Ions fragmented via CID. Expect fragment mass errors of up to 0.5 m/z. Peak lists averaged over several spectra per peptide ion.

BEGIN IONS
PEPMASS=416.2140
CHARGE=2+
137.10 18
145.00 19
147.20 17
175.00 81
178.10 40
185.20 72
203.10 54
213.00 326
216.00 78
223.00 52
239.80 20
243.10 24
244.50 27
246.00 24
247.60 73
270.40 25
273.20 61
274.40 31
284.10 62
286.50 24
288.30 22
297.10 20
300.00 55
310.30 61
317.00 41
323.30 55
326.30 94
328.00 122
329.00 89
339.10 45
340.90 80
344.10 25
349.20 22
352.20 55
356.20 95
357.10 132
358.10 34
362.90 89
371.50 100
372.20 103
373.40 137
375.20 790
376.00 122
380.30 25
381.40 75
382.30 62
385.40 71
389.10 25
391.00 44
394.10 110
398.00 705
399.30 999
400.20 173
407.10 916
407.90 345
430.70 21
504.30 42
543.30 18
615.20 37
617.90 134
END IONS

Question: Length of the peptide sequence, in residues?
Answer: 7 amino acid residues.

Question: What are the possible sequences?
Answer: {"(ac)-AVDELSR": "85%"}

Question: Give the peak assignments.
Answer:
mz,ion
175.00,y1
213.00,b2
300.00,a3
328.00,b3
357.10,y3-H2O
375.20,y3
407.10,p-H2O²⁺
504.30,y4

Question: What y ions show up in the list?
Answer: y1, y3 and y4.